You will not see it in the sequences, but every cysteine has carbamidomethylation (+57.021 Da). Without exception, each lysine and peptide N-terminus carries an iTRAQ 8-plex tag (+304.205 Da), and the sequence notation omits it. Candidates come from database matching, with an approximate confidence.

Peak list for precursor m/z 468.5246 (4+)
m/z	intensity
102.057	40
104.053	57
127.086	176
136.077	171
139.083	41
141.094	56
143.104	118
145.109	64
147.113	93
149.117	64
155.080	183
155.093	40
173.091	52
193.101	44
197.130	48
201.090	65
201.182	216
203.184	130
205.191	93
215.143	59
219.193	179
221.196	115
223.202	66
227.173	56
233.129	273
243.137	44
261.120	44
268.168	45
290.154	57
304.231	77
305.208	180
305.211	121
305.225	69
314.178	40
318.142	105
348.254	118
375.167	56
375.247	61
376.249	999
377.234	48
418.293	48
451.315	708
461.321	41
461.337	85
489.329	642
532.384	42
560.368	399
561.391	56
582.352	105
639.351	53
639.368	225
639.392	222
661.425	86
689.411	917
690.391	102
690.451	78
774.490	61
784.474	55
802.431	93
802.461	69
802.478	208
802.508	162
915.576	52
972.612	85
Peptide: ALAELLGPYGMK (0.99)
Mods: only the fixed ones
Error: -8.3 ppm
Backbone bonds with an ion: 11 of 11
Protein match: NCK associated protein 1 like (NCKAP1L, A0ABI7ZZP7)
Position in protein: 839-850
Observed mass: 1870.069 Da
Identified fragments:
b1: 376.249
b4: 689.411
y1: 451.315
b2: 489.329
b3: 560.368
internal-PY-28: 233.129
y3: 639.392
internal-GP: 155.080
internal-GP-28: 127.086
Imm-Y: 136.077
b5: 802.508
tag ion: 305.211
a1: 348.254
internal-GPY: 318.142
y2: 582.352
y4: 802.431
a2: 461.337
b7: 972.612
Imm-M: 104.053
internal-LL: 227.173
internal-GPYG: 375.167
b5-18: 784.474
b6: 915.576
internal-PY: 261.120
a3: 532.384

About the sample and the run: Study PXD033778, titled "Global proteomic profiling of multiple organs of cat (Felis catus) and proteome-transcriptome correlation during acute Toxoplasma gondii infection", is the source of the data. The origin of the sample is Felis catus. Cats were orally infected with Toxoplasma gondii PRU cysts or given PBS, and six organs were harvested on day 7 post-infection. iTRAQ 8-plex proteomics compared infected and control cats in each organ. Sample details: time: 7 days post-infection. Proteins were proteolysed with trypsin. The measurements were made on TripleTOF 5600.